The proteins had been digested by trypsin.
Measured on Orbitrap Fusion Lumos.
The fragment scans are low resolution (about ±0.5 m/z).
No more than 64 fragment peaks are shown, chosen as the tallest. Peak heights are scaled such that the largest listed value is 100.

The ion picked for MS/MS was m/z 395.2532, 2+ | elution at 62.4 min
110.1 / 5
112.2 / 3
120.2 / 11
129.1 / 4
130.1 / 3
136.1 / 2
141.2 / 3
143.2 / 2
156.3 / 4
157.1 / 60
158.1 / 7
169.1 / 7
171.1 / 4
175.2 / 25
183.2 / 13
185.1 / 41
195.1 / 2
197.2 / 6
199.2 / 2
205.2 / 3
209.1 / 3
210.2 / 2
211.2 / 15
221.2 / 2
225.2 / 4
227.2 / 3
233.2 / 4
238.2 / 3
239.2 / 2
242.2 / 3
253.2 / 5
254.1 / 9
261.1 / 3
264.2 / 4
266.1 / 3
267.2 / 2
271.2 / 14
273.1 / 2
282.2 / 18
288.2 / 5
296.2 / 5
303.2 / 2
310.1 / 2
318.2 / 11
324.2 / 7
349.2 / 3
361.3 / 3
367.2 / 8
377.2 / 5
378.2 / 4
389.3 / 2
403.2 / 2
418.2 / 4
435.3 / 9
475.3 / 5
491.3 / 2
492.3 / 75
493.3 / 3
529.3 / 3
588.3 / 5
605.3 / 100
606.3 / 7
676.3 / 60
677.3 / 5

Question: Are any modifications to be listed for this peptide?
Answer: No, nothing to report.

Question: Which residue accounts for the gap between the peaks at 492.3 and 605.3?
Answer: A gap of 113.0 fits leucine or isoleucine (L/I), residue mass 113.1.

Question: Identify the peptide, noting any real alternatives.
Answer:
  LALGFLR: 99%

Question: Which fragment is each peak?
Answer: 605.3 [y5], 492.3 [y4], 157.1 [a2], 676.3 [y6], 185.1 [b2], 175.2 [y1], 271.2 [y2-NH3], 120.2 [immonium F], 435.3 [y3], 606.3 [y5 M+1], 475.3 [y4-NH3], 288.2 [y2], 677.3 [y6 M+1], 418.2 [y3-NH3], 493.3 [y4 M+1]

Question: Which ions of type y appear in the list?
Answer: y1, y2, y3, y4, y5 and y6.

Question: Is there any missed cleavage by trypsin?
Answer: None present.